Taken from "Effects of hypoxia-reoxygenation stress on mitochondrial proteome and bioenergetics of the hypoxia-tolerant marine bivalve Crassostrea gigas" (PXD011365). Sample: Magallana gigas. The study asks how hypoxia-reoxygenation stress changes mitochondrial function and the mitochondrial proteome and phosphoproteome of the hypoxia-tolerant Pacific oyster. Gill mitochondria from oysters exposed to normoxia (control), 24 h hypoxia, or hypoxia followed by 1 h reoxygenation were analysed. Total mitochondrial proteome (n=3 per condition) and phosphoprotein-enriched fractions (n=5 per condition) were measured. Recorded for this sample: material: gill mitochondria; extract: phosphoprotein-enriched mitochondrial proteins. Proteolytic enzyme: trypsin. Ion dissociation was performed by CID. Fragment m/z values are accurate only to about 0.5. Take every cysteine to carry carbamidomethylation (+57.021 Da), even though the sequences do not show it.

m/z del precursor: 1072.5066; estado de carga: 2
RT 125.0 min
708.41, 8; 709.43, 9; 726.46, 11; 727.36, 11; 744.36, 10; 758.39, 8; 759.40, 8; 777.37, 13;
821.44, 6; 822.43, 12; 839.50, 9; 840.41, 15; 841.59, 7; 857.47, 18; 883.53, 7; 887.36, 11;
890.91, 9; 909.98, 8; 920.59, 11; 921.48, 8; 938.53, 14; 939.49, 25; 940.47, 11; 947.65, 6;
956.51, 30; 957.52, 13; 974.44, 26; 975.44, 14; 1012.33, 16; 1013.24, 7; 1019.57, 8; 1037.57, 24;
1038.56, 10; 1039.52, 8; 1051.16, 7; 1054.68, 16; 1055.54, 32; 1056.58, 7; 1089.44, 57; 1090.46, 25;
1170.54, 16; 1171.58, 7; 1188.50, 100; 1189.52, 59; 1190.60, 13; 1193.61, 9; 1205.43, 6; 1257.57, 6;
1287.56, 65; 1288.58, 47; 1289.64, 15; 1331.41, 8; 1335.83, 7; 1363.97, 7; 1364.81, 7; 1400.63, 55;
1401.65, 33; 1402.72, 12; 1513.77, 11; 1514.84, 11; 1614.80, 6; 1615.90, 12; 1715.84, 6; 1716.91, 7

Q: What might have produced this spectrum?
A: AGGNETTLLVVDSEADDYFK (prob. 99%)

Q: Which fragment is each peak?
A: 758.39 (y6), 887.36 (y7), 974.44 (y8), 1089.44 (y9), 1188.50 (y10), 1287.56 (y11), 1400.63 (y12), 1513.77 (y13), 1614.80 (y14), 1715.84 (y15), 744.36 (b8), 857.47 (b9), 956.51 (b10), 1055.54 (b11), 1257.57 (b13), 726.46 (b8-H2O), 839.50 (b9-H2O), 840.41 (b9-NH3), 938.53 (b10-H2O), 939.49 (b10-NH3), 1037.57 (b11-H2O), 1170.54 (b12 or y10-H2O), 841.59 (b9-NH3+i), 940.47 (b10-NH3+i), 957.52 (b10+i), 975.44 (y8+i), 1056.58 (b11+i), 1090.46 (y9+i), 1189.52 (y10+i), 1288.58 (y11+i), 1401.65 (y12+i), 1514.84 (y13+i), 1716.91 (y15+i)